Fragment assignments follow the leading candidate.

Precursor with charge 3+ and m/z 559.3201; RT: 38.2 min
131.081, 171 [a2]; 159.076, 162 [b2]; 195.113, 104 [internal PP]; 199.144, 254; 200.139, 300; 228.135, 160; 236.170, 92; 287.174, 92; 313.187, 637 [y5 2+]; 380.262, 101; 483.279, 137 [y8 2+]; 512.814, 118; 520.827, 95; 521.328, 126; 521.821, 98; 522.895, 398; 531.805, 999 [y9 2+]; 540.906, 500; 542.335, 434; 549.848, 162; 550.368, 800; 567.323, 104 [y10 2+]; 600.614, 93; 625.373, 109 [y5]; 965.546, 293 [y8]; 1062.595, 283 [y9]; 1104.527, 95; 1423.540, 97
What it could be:
1) SATGLLAPPDKSLLHR - good, 90%
Chemical formula: C74H126N22O22 | Calculated mass: 1674.9417 Da | Explained intensity: 43% | Bond coverage: 5 of 15 | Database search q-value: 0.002 | Measured neutral mass: 1674.938 Da | Stretches of unproven order: S1-A2, T3-L6, P9-K11, S12-R16

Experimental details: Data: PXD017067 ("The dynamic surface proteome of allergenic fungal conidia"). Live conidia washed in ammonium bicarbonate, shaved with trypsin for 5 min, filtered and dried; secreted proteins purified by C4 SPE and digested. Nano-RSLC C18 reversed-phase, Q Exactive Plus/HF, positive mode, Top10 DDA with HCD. Enzyme used for proteolysis: trypsin.